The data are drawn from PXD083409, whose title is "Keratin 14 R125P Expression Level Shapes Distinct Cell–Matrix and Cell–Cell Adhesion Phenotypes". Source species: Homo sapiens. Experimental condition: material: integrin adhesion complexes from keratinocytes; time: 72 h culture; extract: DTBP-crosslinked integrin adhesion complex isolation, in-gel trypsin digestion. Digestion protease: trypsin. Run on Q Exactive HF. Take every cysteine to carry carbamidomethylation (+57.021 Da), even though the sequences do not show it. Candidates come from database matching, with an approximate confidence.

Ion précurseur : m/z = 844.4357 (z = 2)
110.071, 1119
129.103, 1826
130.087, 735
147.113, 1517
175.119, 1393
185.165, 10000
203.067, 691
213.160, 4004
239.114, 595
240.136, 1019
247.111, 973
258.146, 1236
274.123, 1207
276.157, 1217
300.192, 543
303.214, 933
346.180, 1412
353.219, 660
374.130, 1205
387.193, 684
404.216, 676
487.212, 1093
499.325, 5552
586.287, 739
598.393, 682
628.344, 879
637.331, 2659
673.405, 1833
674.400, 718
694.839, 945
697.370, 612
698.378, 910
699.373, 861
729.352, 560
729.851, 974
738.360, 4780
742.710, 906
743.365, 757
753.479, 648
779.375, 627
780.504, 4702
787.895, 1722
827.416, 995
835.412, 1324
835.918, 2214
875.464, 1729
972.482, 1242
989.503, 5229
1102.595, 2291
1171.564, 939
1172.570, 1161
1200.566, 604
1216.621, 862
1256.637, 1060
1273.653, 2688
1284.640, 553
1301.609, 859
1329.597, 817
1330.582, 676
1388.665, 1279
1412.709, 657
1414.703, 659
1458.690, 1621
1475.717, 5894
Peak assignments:
* 129.10 = y1-H2O
* 130.09 = y1-NH3
* 147.11 = y1
* 185.17 = a2
* 203.07 = int(SD)
* 213.16 = b2
* 258.15 = y2-H2O
* 276.16 = y2
* 300.19 = b3
* 374.13 = int(SDGN)
* 387.19 = y3-NH3
* 404.22 = y3
* 586.29 = b6
* 637.33 = y11^2
* 673.41 = y5
* 694.84 = y12^2
* 699.37 = b7
* 729.35 = y13-H2O^2
* 729.85 = y13-NH3^2
* 738.36 = y13^2
* 779.38 = y14-NH3^2
* 787.90 = y14^2
* 835.92 = p-NH3^2
* 875.46 = y7
* 972.48 = y8-NH3
* 989.50 = y8
* 1102.60 = y9
* 1171.56 = b11
* 1172.57 = b11 isotope
* 1216.62 = y10
* 1256.64 = y11-NH3
* 1273.65 = y11
* 1284.64 = b12
* 1388.67 = y12
* 1412.71 = b13
* 1458.69 = y13-NH3
* 1475.72 = y13
Candidate sequences:
* LVSDGNINSDRIQEK (prob. 0.99)
Modified residues: none; Chemical formula: C69H118N22O27; Theoretical neutral mass: 1686.8537 Da; Precursor mass error: +1.9 ppm; Matched intensity: 68%; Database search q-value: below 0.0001; From protein: Spectrin beta chain, non-erythrocytic 1 (SPTBN1, Q01082); Location: 1235-1249; Organism: Homo sapiens; Residues whose order the peaks leave open: S9-D10